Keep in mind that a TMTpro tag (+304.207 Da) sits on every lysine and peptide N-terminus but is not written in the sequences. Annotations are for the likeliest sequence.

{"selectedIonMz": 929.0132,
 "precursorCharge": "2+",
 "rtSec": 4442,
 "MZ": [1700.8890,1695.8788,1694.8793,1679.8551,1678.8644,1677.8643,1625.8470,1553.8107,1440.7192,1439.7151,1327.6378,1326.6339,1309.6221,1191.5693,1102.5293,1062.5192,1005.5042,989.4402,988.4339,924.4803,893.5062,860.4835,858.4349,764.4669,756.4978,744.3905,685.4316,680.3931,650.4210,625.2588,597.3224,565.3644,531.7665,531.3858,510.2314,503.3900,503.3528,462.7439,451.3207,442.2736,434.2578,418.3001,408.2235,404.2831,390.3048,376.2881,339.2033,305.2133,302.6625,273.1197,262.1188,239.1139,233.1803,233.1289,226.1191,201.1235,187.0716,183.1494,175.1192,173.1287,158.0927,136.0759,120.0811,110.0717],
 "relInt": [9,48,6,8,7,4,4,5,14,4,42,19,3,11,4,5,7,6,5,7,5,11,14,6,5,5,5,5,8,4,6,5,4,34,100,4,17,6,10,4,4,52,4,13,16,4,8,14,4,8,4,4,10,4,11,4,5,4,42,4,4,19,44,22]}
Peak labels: 175.1192 (y1 +R) | 510.2314 (y4 +GYD) | 625.2588 (y5 +D) | 988.4339 (y8 +SYL) | 1326.6339 (y11 +PQL) | 1439.7151 (y12 +L) | 418.3001 (b1 +L) | 531.3858 (b2 +L) | 756.4978 (b4 +PQ) | 158.0927 (y1-NH3) | 273.1197 (y2-NH3) | 1309.6221 (y11-NH3) | 390.3048 (a1) | 503.3900 (a2) | 173.1287 (LS-CO internal) | 201.1235 (LS internal) | 226.1191 (PQ internal) | 339.2033 (LPQ internal) | 136.0759 (Imm-Y) | 305.2133 (whole tag) | 989.4402 (y8 iso1)
Leading candidate: LLPQLSYLDGYDR
Assignment confidence: very high
Formula: C79[13C]7H134N18[15N]2O25 | Monoisotopic mass: 1856.0005 Da | Bonds covered: 7 of 12 | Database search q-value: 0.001 | Protein: Acidic leucine-rich nuclear phosphoprotein 32 family member B (Anp32b, Q9EST5) | Position in protein: 138-150 | Protein's organism: Mus musculus | Observed mass: 1856.012 Da | Order not shown by the fragments: P3-Q4, S6-L8, G10-D12

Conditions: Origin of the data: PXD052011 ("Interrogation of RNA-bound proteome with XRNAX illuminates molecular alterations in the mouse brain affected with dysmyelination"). The sample was taken from Mus musculus. The sample: material: whole brain. Digestion was done with trypsin. For these measurements the instrument was Q Exactive HF-X and fragmentation was done by HCD.